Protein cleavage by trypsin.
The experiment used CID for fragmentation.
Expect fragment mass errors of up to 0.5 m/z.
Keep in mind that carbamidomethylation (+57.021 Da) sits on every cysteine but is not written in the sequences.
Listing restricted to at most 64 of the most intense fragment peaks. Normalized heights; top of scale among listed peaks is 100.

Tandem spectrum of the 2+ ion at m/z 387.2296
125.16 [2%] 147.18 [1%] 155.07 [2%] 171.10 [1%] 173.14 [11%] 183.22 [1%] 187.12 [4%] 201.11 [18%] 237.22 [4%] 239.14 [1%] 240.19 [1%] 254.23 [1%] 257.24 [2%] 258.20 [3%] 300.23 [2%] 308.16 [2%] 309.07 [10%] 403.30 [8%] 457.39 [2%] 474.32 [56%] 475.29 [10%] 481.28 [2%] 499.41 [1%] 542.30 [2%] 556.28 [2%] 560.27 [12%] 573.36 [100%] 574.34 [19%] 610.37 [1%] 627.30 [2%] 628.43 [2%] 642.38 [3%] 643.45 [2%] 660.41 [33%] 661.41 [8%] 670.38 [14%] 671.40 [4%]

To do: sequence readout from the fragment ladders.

The 2+ precursor at m/z 387.2296 corresponds to a neutral mass of 772.445 Da.

The y ions, taken from the C-terminus, build up from water plus a proton (19.018):
y1 147.18: +128.16 = K/Q
y3 403.30: +256.12 = tentatively K/Q + K/Q
y4 474.32: +71.02 = A
y5 573.36: +99.04 = V
y6 660.41: +87.05 = S
Between the last y ion and the whole peptide (MH+): 113.04 = L/I

Series: b; read from: N-terminus; start: a proton (1.007):
b2 201.11: +200.10 = tentatively A + E, or L/I + S, or T + V, order unknown
b3 300.23: +99.12 = V

These singly charged ions give only part of the sequence: LSVA<gap 256.12>(K/Q). Any L could be I.

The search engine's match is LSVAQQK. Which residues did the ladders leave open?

256.12 Da is QQ, whose residues add up to 256.117.
The peptide's calculated mass is 772.444 Da.

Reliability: 0.99
Peak annotations: [(573.36, "y5"), (474.32, "y4"), (660.41, "y6"), (574.34, "y5 isotope"), (201.11, "b2"), (173.14, "a2"), (475.29, "y4 isotope"), (661.41, "y6 isotope"), (403.30, "y3"), (642.38, "y6-H2O"), (258.20, "y2-NH3"), (300.23, "b3"), (556.28, "y5-NH3"), (147.18, "y1")]